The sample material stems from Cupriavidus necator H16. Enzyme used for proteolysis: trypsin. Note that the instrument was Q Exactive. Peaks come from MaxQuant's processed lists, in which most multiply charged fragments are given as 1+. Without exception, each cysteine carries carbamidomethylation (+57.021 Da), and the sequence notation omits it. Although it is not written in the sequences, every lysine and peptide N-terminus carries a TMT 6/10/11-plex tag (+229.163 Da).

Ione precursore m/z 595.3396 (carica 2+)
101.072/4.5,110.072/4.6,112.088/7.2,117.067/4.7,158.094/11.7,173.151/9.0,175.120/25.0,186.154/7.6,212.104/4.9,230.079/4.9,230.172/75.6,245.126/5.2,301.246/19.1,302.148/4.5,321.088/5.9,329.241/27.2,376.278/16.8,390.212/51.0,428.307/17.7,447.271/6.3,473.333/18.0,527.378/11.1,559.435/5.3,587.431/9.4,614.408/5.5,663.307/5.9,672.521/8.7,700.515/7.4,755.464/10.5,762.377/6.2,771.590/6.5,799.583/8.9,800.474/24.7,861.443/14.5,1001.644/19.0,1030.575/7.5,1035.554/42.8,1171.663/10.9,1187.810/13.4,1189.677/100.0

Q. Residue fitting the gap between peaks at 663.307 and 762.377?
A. With a residue mass of 99.068, valine (V) matches the gap of 99.070.

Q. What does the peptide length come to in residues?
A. It has 10 residues.

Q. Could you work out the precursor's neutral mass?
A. M = (m/z − 1.00728) × 2 = 1188.665 Da.

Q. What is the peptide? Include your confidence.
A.
  VVVSADAGSR - secure, 99%

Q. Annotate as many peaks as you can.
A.
y(1)	175.120
y(4)	390.212
y(7)	663.307
y(8)	762.377
y(9)	861.443
b(1)	329.241
b(2)	428.307
b(3)	527.378
b(4)	614.408
b(6)	800.474
y(1)-NH3	158.094
y(2)-NH3	245.126
y(3)-NH3	302.148
a(1)	301.246
prec	1189.677
imm(R-NH3)	112.088
cleaved tag	230.172